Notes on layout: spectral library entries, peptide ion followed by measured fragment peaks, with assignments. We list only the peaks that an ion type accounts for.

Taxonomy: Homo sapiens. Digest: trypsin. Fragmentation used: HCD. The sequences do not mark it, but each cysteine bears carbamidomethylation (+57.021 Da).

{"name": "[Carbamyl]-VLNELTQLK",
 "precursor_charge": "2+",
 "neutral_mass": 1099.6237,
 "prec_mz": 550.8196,
 "peak_list": [[115.087,100,"a1"],[129.102,7,"y1-H2O"],[130.086,5,"y1-NH3"],[143.082,90,"b1"],[147.113,13,"y1"],[200.139,4,"LN-CO internal"],[228.134,13,"LN internal"],[230.114,4,"TQ internal"],[242.150,6,"QL internal"],[244.093,7,"NE internal"],[256.165,16,"b2"],[260.197,7,"y2"],[357.177,11,"LNE internal"],[388.255,7,"y3"],[489.303,28,"y4"],[499.251,5,"b4"],[602.387,23,"y5"],[731.430,20,"y6"],[828.446,10,"y7-NH3"],[845.472,57,"y7"],[941.529,11,"y8-NH3"],[958.557,41,"y8"]]}
Assignment confidence: 99%

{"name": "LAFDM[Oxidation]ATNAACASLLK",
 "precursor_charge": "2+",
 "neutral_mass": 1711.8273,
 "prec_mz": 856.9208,
 "peak_list": [[120.081,64,"immonium F"],[129.102,23,"y1-H2O"],[130.086,11,"y1-NH3"],[147.113,37,"y1"],[157.133,44,"a2"],[185.128,71,"b2"],[219.080,20,"M[Oxidation]A internal"],[260.197,43,"y2"],[263.070,39,"DM[Oxidation] internal"],[263.102,22,"FD internal"],[334.107,18,"DM[Oxidation]A internal"],[334.140,27,"AFD internal"],[373.280,23,"y3"],[410.138,55,"FDM[Oxidation] internal"],[447.224,26,"b4"],[460.312,61,"y4"],[481.174,24,"AFDM[Oxidation] internal"],[530.262,11,"b5-CH4SO"],[531.349,32,"y5"],[601.300,11,"b6-CH4SO"],[691.380,60,"y6"],[762.417,70,"y7"],[833.454,51,"y8"],[947.496,85,"y9"],[1048.544,100,"y10"],[1101.574,14,"y11-H2O"],[1119.583,80,"y11"],[1202.614,21,"y12-CH4SO"],[1266.619,16,"y12"],[1317.645,33,"y13-CH4SO"],[1381.638,17,"y13"],[1464.711,12,"y14-CH4SO"]]}
Assignment confidence: 99%

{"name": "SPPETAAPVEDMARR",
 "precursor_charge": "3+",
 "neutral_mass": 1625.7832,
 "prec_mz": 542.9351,
 "peak_list": [[102.055,14,"immonium E"],[157.097,100,"a2"],[169.133,10,"PV-CO internal"],[175.119,68,"y1"],[185.092,30,"b2"],[197.128,11,"PV internal"],[199.107,28,"PE-CO internal"],[227.102,28,"PE internal"],[267.152,8,"y4 2+"],[328.149,15,"PET internal"],[470.225,8,"PETAA internal"],[487.247,22,"y8 2+"],[522.765,11,"y9 2+"],[533.294,18,"y4"],[558.285,9,"y10 2+"],[608.807,30,"y11 2+"],[664.324,8,"y12-H2O 2+"],[673.328,15,"y12 2+"],[721.854,62,"y13 2+"],[876.431,8,"y7"],[956.462,16,"y8-NH3"],[973.486,12,"y8"]]}
Assignment confidence: 99%

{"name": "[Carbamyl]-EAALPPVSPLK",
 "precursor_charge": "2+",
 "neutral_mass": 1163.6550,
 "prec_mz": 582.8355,
 "peak_list": [[102.055,8,"immonium E"],[129.102,6,"y1-H2O"],[145.061,4,"a1"],[147.113,4,"y1"],[173.056,22,"b1"],[183.149,2,"LP-CO internal"],[211.144,3,"LP internal"],[244.093,68,"b2"],[287.135,6,"a3"],[315.130,85,"b3"],[357.250,4,"y3"],[369.231,11,"y7 2+"],[381.213,5,"PPVS internal"],[428.214,6,"b4"],[444.281,4,"y4"],[640.403,6,"y6"],[719.446,3,"y7-H2O"],[737.455,100,"y7"],[850.540,12,"y8"],[921.578,5,"y9"],[992.614,5,"y10"]]}
Assignment confidence: 99%